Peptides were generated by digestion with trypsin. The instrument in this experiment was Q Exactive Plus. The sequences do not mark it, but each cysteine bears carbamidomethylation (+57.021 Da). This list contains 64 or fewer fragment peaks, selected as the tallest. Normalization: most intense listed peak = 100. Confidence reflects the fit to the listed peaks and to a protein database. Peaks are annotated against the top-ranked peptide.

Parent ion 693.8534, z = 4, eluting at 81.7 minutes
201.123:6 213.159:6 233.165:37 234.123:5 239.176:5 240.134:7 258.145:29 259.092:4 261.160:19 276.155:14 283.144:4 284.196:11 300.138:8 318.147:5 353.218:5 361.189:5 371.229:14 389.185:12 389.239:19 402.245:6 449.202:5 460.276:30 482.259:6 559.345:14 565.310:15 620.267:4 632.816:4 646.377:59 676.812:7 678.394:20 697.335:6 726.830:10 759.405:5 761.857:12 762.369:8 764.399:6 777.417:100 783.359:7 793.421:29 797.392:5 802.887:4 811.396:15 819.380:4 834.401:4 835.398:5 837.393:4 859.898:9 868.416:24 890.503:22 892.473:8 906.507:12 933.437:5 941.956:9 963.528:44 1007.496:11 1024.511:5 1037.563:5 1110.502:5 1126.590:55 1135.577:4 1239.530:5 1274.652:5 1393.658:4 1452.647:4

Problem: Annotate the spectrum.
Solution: y2 (276.155), y3 (389.239), y4 (460.276), y5 (559.345), y6 (646.377), y7 (777.417), y8 (890.503), y9 (1037.563), b3 (284.196), b4 (371.229), b7 (764.399), b8 (892.473), b9 (1007.496), b10 (1135.577), b11++ (632.816), b12 (1393.658), b12++ (697.335), b13++ (761.857), b14++ (811.396), b15++ (868.416), b16++ (941.956), y2-H2O (258.145), y7-H2O (759.405), b4-H2O (353.218), b5-NH3 (482.259), b14-NH3++ (802.887), b15-NH3++ (859.898), b16-NH3++ (933.437), internal-LS (201.123), internal-FL-CO (233.165), internal-EE (259.092), internal-FL (261.160), internal-MSV-H2O (300.138), internal-MSV (318.147), internal-VNF (361.189), internal-MSVA (389.185)

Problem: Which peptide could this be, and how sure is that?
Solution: GLLSQQHQDKEEEVNFLMSVALEK
Est. probability: 0.99
Competing matches: none close

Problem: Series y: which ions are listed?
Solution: y2, y3, y4, y5, y6, y7, y8 and y9.

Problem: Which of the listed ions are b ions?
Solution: b3, b4, b7, b8, b9, b10, b11, b12, b13, b14, b15 and b16.

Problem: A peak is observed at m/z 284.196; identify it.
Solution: mz=284.196; ion=b3; description=the first 3 residues (GLL), charge 1+

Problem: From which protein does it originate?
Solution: Uncharacterized protein (LOC105613829, A0AC11CB06), residues 442 to 465 (other genes whose proteins hold it: 1).